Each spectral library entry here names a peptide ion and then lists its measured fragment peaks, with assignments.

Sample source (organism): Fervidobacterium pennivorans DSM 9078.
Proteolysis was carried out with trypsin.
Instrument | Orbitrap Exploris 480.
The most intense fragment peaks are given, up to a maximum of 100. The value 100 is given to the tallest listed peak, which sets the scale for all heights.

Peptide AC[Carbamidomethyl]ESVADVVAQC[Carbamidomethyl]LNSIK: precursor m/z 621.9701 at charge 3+
120.081; 100
129.102; 65 y1-H2O
130.086; 20 y1-NH3
131.118; 19
133.043; 9 imm. C(cam)
136.076; 58
141.102; 7
143.118; 11
147.113; 40 y1
157.134; 14
159.092; 14
159.112; 16
166.086; 29
169.097; 10
171.113; 14
173.128; 9
175.119; 12
183.076; 7
183.149; 22
185.129; 11
185.165; 7
187.107; 31
187.144; 7
197.129; 11
200.102; 14
201.123; 10
204.080; 9 a2
211.144; 12
215.049; 9
215.139; 13
225.123; 8
226.533; 23
226.565; 54
227.103; 7
232.075; 22 b2
240.135; 22 int(SVA-H2O)
241.082; 9
242.149; 11
243.134; 12
258.144; 13 int(SVA)
259.092; 25
260.198; 10 y2
268.165; 9
286.140; 10 int(VAD)
290.081; 10
347.229; 11 y3
360.132; 7 int(AQC[Carbamidomethyl])
361.116; 14 b3
414.252; 11
422.723; 9 y7-H2O(2+)
428.249; 6 int(LNSI)
448.149; 8 b4
454.232; 7
461.271; 20 y4
484.200; 7
485.269; 8
486.293; 18
492.773; 8
517.305; 11
529.203; 14 b5-H2O
547.217; 15 b5
574.357; 19 y5
614.321; 9
627.380; 8
653.376; 14
664.381; 20
715.278; 8 b7-H2O
733.279; 43 b7
734.408; 34
742.409; 25
743.362; 19
744.352; 8
777.468; 14
794.462; 9
798.436; 8
800.439; 19
814.339; 12 b8-H2O
832.343; 17 b8
845.417; 23 y7-NH3
855.491; 30
856.479; 16
857.457; 6
862.447; 36 y7
871.467; 9
885.469; 8
906.508; 14
916.460; 17 y8-NH3
927.477; 14
928.498; 9
933.479; 79 y8
935.473; 15
941.451; 7
984.534; 35
1014.506; 15
1015.532; 10 y9-NH3
1032.549; 22 y9
1069.569; 8
1092.555; 12
1095.566; 9
1113.575; 58
Probability: 99%

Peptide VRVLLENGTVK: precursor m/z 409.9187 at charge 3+
120.081; 26 b2-NH3(2+)
129.102; 26 y1-H2O
130.065; 13
130.086; 11 y1-NH3
132.081; 13
133.043; 9
136.075; 100
141.066; 3
144.065; 9
147.044; 3
147.113; 23 y1
155.081; 10
157.133; 57
158.096; 7
159.091; 55
160.076; 3
170.060; 54
173.092; 4
173.128; 5
175.119; 21
183.076; 4
185.107; 3
185.128; 9
189.086; 7
191.117; 3
197.129; 12
199.071; 3
201.124; 4
202.086; 3
213.103; 13
215.139; 4
217.081; 3
220.670; 10
226.538; 8
226.570; 6
230.128; 9
233.164; 8
234.168; 15
239.150; 4 b2-NH3
241.098; 11
246.181; 8 y2
256.176; 5 b2
258.124; 3
262.162; 5
265.118; 26
293.113; 11
295.128; 4
296.132; 9
298.163; 9
303.214; 13
318.124; 7
322.185; 6
327.250; 4 a3
332.184; 5
335.146; 7
338.113; 3
355.246; 8 b3
386.238; 3 y4-H2O
401.216; 3
402.178; 15
404.249; 4 y4
405.719; 4
408.138; 3
425.243; 3
431.706; 6
432.264; 10 b8-H2O(2+)
433.259; 4
437.214; 3
440.333; 8 a4
441.231; 4
448.233; 28
450.281; 19
463.244; 5
468.328; 31 b4
496.752; 3
497.257; 3
518.296; 8 y5
522.235; 6
522.744; 3
553.422; 5 a5
563.259; 43
565.309; 5
576.325; 4
581.411; 13 b5
595.320; 5
619.325; 4
623.277; 4
629.320; 6 y6-H2O
634.297; 71
636.347; 8
647.339; 6 y6
663.356; 12
689.297; 9
710.460; 5 b6
734.324; 3
751.371; 29
753.364; 3
810.428; 3
862.405; 3
880.412; 14
Probability: 99%